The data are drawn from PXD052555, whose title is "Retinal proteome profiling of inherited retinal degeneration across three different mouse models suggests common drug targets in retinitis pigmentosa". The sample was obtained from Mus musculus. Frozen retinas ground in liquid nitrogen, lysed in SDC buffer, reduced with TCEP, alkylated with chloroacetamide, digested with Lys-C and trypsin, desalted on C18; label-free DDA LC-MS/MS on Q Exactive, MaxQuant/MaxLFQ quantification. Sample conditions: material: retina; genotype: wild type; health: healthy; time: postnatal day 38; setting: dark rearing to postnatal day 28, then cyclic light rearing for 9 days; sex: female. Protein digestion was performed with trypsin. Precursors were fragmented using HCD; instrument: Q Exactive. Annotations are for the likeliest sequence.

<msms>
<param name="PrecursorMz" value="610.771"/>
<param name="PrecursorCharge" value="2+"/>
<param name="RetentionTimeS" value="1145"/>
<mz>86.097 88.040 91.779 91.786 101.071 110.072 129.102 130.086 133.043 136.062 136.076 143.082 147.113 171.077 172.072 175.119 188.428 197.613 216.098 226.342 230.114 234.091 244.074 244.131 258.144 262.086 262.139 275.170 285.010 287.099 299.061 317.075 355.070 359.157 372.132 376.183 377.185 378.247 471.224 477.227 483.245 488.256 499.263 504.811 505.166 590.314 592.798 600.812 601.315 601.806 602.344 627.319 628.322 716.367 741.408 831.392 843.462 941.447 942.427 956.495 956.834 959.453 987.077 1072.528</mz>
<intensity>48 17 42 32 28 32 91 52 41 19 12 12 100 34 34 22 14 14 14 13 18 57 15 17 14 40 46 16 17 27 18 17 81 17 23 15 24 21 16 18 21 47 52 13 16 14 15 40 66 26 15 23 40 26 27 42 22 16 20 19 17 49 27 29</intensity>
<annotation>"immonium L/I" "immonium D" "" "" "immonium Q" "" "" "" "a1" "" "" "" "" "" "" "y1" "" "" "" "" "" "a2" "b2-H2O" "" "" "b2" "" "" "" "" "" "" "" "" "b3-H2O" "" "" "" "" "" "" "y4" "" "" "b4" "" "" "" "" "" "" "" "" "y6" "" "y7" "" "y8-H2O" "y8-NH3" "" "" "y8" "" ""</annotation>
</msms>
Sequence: C[Carbamidomethyl]TQDDINQAR
Confidence in the match: secure
Mods: carbamidomethylation on C1 | Elemental formula: C46H77N17O20S | Calculated monoisotopic mass: 1219.5251 Da | Share of listed intensity explained: 27% | Bond coverage: 5 of 9 | Precursor neutral mass: 1219.527 Da